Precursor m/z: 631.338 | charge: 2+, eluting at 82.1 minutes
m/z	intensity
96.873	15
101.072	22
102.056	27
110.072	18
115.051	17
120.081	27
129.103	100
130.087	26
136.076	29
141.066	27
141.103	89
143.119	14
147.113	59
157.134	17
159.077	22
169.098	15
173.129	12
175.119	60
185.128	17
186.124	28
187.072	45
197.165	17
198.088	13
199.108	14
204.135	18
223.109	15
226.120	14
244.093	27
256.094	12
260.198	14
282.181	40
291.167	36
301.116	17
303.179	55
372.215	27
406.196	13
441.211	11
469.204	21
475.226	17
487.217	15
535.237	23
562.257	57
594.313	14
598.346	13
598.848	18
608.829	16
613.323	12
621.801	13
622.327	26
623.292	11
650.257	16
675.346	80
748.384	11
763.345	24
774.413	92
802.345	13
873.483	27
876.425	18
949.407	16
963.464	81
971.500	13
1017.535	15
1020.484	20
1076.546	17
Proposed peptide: (+57.02)-KLSIIDEDGSK
P(correct): 0.55
Also possible: K(+57.02)LSIIDEDGSK 0.35
Fragment assignments (best match): 102.056 (Imm-E) | 129.103 (y1-18) | 130.087 (y1-17) | 147.113 (y1) | 186.124 (b1) | 282.181 (b2-17) | 291.167 (y3) | 406.196 (y4) | 535.237 (y5) | 622.327 (precursor-18^2) | 650.257 (y6) | 763.345 (y7) | 876.425 (y8) | 963.464 (y9) | 971.500 (b8) | 1076.546 (y10)

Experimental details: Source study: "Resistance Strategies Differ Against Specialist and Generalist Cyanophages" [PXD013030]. The digesting enzyme was trypsin. Which instrument and fragmentation? Q Exactive and HCD.